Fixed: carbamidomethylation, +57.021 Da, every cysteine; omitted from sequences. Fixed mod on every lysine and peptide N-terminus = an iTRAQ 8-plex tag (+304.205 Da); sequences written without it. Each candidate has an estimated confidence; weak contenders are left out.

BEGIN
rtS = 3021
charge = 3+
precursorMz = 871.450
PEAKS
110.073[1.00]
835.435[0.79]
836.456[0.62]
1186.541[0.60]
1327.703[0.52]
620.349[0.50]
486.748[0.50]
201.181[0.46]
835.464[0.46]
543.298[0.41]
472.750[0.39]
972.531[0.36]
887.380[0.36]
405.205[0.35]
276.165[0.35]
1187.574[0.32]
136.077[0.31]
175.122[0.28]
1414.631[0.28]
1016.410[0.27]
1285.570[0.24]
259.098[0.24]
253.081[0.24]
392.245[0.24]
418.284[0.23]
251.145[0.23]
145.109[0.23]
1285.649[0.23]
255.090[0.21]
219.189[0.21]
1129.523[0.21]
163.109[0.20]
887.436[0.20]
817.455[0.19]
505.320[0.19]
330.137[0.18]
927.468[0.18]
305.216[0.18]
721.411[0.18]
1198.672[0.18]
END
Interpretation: SIDTNHLLEVGLEGFYDETR (confidence 99%)
Elemental formula: C108[13C]7H178N29[15N]O39
Bond coverage: 16 of 19
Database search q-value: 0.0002
From protein: mannan endo-1,4-beta-mannosidase (Ahy_A06g027237, A0A445CN38)
Residues: 251-270
Taxon: Arachis hypogaea
Precursor neutral mass: 2611.328 Da
Order taken from the database: G14-D17
Assigned peaks: 110.073 [immonium H]; 136.077 [immonium Y]; 175.122 [y1]; 276.165 [y2]; 392.245 [b1]; 405.205 [y3]; 486.748 [b6++]; 505.320 [b2]; 543.298 [b7++]; 620.349 [b3]; 721.411 [b4]; 835.435 [b5]; 887.380 [y7]; 1016.410 [y8]; 1129.523 [y9]; 1186.541 [y10]; 1198.672 [b8]; 1327.703 [b9]; 1414.631 [y12]

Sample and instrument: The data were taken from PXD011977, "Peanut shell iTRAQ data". The sample under study is from Arachis hypogaea. For digestion, trypsin was used. Tandem mass spectra were obtained on TripleTOF 5600.